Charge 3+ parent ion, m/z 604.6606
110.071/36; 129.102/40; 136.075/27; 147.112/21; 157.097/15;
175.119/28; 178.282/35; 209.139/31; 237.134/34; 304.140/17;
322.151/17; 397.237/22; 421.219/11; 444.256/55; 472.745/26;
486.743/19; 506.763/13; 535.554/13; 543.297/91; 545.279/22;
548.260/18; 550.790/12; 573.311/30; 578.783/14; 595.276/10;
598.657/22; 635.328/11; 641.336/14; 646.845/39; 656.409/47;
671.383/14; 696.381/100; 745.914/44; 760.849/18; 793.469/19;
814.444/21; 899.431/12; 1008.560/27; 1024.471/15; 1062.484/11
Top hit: SPHVVFHGSAHLVPTAR (confidence 99%)
PTMs: none; Formula: C82H126N26O21; Theoretical neutral mass: 1810.9591 Da; Mass error: +0.5 ppm; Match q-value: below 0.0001; Protein match: Obscurin-like protein 1 (OBSL1, O75147); Location: 601-617; Precursor neutral mass: 1810.960 Da; Stretches of unproven order: S1-P2, G8-A10, P14-A16
Fragment matches: 110.071 imm H, 157.097 a2+, 175.119 y1+, 209.139 HV-CO internal, 237.134 HV internal, 304.140 b3-H2O+, 322.151 b3+, 397.237 y7++, 421.219 b4+, 444.256 y4+, 543.297 y15+++, 573.311 y11++, 578.783 b11++, 598.657 precursor-H2O+++, 635.328 b12++, 646.845 y12++, 656.409 y6+, 696.381 y13++, 745.914 y14++, 793.469 y7+, 814.444 y15++, 1008.560 y10+

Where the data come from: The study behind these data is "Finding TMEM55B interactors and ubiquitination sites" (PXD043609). This sample is of Homo sapiens origin. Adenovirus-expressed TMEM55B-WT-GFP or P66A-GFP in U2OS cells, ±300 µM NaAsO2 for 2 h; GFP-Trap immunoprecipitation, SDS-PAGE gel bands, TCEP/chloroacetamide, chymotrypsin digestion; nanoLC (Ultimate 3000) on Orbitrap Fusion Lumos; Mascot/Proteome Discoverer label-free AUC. The measurements used Orbitrap Fusion Lumos as the mass spectrometer and HCD for fragmentation.